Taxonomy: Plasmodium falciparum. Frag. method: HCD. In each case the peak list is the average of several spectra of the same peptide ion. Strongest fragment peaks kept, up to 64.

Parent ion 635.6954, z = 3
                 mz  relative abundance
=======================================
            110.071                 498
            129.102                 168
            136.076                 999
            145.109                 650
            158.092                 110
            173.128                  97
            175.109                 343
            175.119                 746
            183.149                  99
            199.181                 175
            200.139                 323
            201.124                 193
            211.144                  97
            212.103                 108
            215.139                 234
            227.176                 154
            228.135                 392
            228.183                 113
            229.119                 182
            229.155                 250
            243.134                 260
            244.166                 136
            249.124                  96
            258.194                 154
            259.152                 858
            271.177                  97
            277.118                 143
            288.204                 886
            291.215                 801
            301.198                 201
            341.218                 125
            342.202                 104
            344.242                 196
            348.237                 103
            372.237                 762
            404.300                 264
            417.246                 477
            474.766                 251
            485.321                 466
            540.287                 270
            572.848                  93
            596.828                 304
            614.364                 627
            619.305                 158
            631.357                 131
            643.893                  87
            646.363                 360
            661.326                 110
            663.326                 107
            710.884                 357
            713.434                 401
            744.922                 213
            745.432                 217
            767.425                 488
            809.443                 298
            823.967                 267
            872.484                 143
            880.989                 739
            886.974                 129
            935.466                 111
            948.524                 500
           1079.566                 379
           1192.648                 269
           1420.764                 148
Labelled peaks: y1 (175.119), y2 (288.204), y3 (417.246), y5 (619.305), y7 (948.524), y7++ (474.766), y8 (1079.566), y8++ (540.287), y9 (1192.648), y9++ (596.828), y10++ (646.363), y11 (1420.764), y11++ (710.884), y12++ (767.425), y13++ (823.967), b1 (259.152), b2 (372.237), b3 (485.321), b4 (614.364), b5 (713.434), b9++ (643.893), b11++ (744.922), b12++ (809.443), y1-NH3 (158.092), y2-NH3 (271.177), a2 (344.242), internal-II-CO (199.181), internal-EV-CO (201.124), internal-IE-CO (215.139), internal-II (227.176), internal-EV (229.119), internal-IE (243.134), internal-IEV (342.202), whole tag (145.109), b11++ M+1 (745.432)
Candidate: (+144.10)-NIIEVLMGK(+144.10)SDELR (99%)
Molecular formula: C77[13C]6H145N21[15N]2O25S
Theoretical neutral mass: 1904.0645 Da
Backbone bonds with an ion: 11 of 13